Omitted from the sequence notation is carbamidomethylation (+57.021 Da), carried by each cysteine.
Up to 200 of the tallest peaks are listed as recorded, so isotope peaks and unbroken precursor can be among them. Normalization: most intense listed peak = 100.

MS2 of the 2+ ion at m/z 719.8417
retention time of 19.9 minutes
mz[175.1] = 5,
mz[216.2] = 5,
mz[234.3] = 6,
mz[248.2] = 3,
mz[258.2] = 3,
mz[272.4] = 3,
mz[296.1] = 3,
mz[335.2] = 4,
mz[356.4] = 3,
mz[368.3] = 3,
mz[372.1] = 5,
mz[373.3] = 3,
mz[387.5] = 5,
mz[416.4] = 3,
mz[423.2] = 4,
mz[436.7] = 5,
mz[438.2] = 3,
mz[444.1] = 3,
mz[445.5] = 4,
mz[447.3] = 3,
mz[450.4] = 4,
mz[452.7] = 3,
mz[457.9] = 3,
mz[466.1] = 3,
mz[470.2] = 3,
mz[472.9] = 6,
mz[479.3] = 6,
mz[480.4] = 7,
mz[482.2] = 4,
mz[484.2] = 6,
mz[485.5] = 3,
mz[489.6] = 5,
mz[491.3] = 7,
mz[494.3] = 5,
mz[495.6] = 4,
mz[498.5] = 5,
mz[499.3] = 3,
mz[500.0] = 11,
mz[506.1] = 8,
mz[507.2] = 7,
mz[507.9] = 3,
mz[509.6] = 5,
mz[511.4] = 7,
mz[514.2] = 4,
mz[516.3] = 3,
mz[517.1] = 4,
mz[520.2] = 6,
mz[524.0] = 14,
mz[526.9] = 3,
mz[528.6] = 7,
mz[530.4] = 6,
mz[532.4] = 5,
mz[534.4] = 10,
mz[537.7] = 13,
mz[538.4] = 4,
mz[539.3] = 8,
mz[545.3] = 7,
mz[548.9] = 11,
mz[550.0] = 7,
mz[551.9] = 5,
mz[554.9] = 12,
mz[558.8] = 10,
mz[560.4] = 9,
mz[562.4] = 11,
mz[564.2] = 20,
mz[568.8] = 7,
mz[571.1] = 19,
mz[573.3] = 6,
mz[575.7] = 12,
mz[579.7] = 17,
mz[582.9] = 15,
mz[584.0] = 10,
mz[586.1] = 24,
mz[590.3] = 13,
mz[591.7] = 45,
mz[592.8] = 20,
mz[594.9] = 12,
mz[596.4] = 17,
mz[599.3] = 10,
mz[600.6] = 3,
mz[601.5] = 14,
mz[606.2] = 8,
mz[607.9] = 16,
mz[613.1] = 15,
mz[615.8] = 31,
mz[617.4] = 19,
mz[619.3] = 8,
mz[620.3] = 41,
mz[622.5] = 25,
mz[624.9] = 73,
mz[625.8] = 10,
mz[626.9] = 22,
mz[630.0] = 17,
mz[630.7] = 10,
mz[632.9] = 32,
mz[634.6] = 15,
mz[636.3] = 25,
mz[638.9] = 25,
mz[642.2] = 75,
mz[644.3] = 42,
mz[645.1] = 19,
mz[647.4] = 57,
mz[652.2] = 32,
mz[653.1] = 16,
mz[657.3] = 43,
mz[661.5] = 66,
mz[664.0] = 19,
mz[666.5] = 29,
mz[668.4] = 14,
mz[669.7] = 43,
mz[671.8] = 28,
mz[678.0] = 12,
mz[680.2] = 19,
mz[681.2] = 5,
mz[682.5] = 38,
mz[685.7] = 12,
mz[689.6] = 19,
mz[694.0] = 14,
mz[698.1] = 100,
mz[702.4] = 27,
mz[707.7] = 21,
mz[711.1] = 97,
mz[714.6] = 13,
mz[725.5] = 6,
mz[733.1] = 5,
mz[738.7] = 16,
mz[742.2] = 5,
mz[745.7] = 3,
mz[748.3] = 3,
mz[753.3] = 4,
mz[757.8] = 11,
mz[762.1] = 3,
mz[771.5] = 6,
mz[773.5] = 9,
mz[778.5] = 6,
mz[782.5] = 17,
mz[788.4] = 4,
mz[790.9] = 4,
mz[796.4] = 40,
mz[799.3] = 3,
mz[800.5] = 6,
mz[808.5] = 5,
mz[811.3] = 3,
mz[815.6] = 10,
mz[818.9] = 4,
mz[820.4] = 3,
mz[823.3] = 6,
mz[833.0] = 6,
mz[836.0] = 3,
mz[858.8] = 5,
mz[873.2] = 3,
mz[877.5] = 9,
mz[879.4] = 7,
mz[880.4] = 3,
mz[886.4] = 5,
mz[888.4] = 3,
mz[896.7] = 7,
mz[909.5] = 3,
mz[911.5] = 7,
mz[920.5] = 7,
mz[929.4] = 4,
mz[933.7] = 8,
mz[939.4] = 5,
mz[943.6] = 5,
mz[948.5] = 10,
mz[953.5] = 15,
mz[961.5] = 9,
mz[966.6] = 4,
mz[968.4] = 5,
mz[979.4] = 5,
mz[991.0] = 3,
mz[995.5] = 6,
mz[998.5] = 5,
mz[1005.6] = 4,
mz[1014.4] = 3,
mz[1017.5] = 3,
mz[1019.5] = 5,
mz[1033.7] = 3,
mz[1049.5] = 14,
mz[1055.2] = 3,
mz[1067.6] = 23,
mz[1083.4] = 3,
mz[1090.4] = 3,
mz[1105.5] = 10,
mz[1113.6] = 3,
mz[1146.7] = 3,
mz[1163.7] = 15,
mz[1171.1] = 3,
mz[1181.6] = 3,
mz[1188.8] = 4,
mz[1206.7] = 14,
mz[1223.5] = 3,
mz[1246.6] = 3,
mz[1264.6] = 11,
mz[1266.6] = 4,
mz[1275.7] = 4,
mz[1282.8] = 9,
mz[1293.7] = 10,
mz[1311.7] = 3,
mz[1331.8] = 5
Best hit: TNRNGNGYATNTR - very strong
PTMs: none
Formula: C56H91N23O22
Error: -1.4 ppm
Share of listed intensity explained: 16%
Bonds covered: 10 of 12
Peptide ends: one end was not made by the enzyme
Stretches of unproven order: G5-N6, G7-Y8
Ions assigned:
- 175.1: y1
- 216.2: b2
- 491.3: y4
- 534.4: y10++
- 562.4: y5
- 632.9: b12++
- 657.3: b6
- 669.7: y12++
- 711.1: precursor-H2O++
- 782.5: y7
- 877.5: b8
- 948.5: b9
- 953.5: y9
- 1049.5: b10
- 1067.6: y10
- 1163.7: b11
- 1246.6: b12-H2O
- 1264.6: b12

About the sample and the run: The sample: run type: fraction series; organism: Candidatus Nanohaloarchaeum antarcticus with Halorubrum lacusprofundi (enrichment co-culture); material: cells (whole cell protein extract); extract: SDS-PAGE gel slice, in-gel trypsin digest; fraction: gel slice 175-315 kDa. Digestion of the proteins employed trypsin. Tandem mass spectra were obtained on Orbitrap Fusion Lumos. Expect fragment mass errors of up to 0.5 m/z.